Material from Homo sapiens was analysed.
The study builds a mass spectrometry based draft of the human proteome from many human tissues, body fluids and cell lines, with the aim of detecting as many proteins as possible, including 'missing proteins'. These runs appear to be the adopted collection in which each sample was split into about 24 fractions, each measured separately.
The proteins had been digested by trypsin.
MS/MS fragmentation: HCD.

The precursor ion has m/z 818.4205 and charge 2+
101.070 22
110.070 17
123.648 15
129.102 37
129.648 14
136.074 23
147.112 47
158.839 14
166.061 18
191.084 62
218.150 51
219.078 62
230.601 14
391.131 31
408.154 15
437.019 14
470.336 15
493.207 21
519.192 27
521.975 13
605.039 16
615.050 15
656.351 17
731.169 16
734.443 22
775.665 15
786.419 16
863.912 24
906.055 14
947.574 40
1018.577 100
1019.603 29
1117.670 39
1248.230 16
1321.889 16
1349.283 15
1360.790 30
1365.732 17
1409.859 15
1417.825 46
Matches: {"M[Oxidation]AGDQVANVRFNVAK": "secure, 99%"}
Mods: oxidation on M1
Formula: C69H114N22O22S
Calculated mass: 1634.8199 Da
Precursor mass error: +4.0 ppm
Bonds covered: 7 of 14
Protein's organism: Homo sapiens
Labelled peaks:
101.070 → imm(Q)
129.102 → y1-18
147.112 → y1
191.084 → a2
218.150 → y2
219.078 → b2
391.131 → b4
519.192 → b5
734.443 → y6
786.419 → prec-64^2
1018.577 → y9
1117.670 → y10